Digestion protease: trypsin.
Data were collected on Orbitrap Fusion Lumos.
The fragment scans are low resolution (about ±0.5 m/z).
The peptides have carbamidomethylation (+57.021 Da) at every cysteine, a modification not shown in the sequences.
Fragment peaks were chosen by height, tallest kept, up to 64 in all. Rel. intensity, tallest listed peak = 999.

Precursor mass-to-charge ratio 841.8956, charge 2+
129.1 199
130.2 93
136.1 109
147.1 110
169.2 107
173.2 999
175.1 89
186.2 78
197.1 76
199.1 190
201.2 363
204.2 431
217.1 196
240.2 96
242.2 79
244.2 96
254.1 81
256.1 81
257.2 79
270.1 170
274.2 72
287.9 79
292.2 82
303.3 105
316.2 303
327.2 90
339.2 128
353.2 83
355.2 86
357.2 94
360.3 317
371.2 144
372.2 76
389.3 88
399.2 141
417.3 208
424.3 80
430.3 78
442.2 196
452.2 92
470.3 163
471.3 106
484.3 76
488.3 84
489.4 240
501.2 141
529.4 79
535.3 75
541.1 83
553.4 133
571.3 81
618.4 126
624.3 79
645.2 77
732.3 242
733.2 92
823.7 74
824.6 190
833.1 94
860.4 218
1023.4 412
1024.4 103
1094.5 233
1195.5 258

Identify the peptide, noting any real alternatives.
SIDTATAYQNEEGVGK
Confidence: confident, 99%
Competing matches: none found

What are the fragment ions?
129.1 y1-H2O | 136.1 Y immonium | 147.1 y1 | 173.2 a2 | 186.2 y2-H2O | 201.2 b2 | 204.2 y2 | 303.3 y3 | 316.2 b3 | 360.3 y4 | 389.3 a4 | 399.2 b4-H2O | 417.3 b4 | 470.3 b5-H2O | 488.3 b5 | 489.4 y5 | 571.3 b6-H2O | 618.4 y6 | 732.3 y7 | 733.2 y7 iso1 | 833.1 p-H2O++ | 860.4 y8 | 1023.4 y9 | 1024.4 y9 iso1 | 1094.5 y10 | 1195.5 y11